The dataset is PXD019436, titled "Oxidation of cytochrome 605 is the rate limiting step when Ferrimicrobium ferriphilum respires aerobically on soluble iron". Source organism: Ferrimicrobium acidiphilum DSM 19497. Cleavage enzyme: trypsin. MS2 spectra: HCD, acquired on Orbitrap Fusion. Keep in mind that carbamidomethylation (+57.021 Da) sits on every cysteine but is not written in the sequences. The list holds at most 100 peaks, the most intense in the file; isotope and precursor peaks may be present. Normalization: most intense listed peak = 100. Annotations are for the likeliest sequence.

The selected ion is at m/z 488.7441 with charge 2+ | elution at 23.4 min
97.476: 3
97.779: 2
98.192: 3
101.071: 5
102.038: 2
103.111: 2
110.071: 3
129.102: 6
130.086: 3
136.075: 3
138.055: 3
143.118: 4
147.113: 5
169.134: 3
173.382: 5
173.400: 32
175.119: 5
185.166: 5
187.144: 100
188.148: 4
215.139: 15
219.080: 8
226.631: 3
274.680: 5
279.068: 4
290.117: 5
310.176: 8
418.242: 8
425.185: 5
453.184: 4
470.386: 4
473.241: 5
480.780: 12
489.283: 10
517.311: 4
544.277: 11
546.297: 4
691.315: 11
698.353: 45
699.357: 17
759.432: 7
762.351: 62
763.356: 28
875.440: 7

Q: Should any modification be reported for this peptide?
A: Yes, it is modified: oxidation on M4.

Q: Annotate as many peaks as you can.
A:
y1 +K: 147.113
y2 +Y: 310.176
y3 +Y: 473.241
y4 +A: 544.277
y5 +M[+15.9949]: 691.315
y6 +A: 762.351
y7 +L: 875.440
b2 +TL: 215.139
y1-H2O: 129.102
y1-NH3: 130.086
y6-CH4SO: 698.353
a2: 187.144
AM[+15.9949] internal: 219.080
AM[+15.9949]A internal: 290.117
AM[+15.9949]AY internal: 453.184
immonium Y: 136.075
a2 13C: 188.148
y6-CH4SO 13C: 699.357
y6 13C: 763.356

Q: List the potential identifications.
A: TLAM[+15.9949]AYYK
Match confidence: 0.99